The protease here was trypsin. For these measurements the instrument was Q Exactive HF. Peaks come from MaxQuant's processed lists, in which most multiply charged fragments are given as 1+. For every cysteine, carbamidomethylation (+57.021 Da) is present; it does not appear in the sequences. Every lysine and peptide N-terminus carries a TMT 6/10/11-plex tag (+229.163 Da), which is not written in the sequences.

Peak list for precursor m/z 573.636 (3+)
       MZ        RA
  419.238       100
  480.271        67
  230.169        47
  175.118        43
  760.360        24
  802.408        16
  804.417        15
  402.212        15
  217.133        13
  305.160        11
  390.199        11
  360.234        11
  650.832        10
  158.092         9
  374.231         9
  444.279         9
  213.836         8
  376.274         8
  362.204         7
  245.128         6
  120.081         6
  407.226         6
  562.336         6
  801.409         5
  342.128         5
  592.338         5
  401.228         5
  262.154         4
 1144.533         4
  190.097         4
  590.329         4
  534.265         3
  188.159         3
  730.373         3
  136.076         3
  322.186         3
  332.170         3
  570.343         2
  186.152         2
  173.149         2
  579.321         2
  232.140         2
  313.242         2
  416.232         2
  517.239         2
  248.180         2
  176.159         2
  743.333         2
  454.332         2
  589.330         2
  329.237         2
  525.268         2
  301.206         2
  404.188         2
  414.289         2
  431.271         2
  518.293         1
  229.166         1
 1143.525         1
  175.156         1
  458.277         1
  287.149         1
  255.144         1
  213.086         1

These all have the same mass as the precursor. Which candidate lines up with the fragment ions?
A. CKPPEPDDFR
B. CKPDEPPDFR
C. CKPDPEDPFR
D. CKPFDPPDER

Best fit: C

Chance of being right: 99%
Matched peaks: 175.118 y1 | 322.186 y2 | 419.238 y3 | 534.265 y4 | 760.360 y6 | 390.199 b1 | 374.231 b2^2+ | 480.271 b4^2+ | 650.832 b7^2+ | 158.092 y1-NH3 | 305.160 y2-NH3 | 401.228 y3-H2O | 402.212 y3-NH3 | 517.239 y4-NH3 | 743.333 y6-NH3 | 362.204 a1 | 213.086 int(PD) | 217.133 int(PF-CO) | 245.128 int(PF) | 342.128 int(DPE) | 570.343 int(KPD) | 120.081 imm(F) | 230.169 intact tag